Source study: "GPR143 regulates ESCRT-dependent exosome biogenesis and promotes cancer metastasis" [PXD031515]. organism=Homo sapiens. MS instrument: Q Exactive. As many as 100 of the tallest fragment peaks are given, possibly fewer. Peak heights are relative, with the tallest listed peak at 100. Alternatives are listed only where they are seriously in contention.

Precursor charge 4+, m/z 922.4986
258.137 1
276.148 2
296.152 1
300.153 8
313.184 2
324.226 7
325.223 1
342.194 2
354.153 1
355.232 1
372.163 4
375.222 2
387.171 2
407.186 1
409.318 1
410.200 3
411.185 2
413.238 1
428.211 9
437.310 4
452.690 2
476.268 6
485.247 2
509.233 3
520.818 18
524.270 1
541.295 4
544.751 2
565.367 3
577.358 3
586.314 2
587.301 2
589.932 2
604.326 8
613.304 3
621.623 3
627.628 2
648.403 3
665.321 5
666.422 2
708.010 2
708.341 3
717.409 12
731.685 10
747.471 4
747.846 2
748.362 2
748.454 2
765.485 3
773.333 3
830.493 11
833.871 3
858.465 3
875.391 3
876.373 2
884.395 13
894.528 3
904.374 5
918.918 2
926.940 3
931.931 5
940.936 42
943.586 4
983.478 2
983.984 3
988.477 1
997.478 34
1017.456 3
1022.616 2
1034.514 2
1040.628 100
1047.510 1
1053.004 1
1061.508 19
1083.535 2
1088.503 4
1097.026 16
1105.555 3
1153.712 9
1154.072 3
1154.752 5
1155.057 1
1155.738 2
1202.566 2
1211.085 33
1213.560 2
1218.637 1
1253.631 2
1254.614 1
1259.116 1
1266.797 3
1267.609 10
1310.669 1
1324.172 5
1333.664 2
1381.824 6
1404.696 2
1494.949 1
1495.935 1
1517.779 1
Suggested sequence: HAYLQC(+57.02)MLASYRGDTLLQALDLLPLLIQTVEK
Confidence: 99%
Calculated mass: 3685.9576 Da
Error: +2.1 ppm
Matched intensity: 83%
Bonds covered: 23 of 31
Residues whose order the peaks leave open: H1-Y3, S10-R12, G13-D14, P24-L25, V30-K32
Peak annotations:
1040.628: y9
940.936: b16++
997.478: b17++
1211.085: b21++
1061.508: b18++
520.818: y9++
1097.026: b19++
884.395: b15++
717.409: y6
830.493: y7
731.685: b19+++
1153.712: y10
428.211: QALD internal
604.326: y5
300.153: ALD internal
324.226: LLP internal
1381.824: y12
476.268: y4
1324.172: b23++
931.931: b16-H2O++
665.321: b17+++
904.374: b7
1088.503: b9
437.310: LLPL internal
372.163: b3
565.367: PLLIQ internal
833.871: b14++
509.233: b8++
773.333: b6
1266.797: y11
613.304: b5
875.391: b15-H2O++
1017.456: b8
708.341: b18+++ iso1
577.358: y10++
485.247: b4
666.422: PLLIQT internal
747.846: b12++
1022.616: y9-H2O
587.301: y5-NH3
313.184: LQA internal
452.690: b7++
1202.566: b21-NH3++
387.171: b6++
589.932: b15+++
544.751: b9++
586.314: y5-H2O
375.222: y3
876.373: a7
627.628: b16+++
708.010: b18+++
413.238: ALDL internal
988.477: b17-H2O++
354.153: b3-H2O
325.223: LLP internal iso1
355.232: LLQ internal
1053.004: b18-NH3++
1259.116: b22-NH3++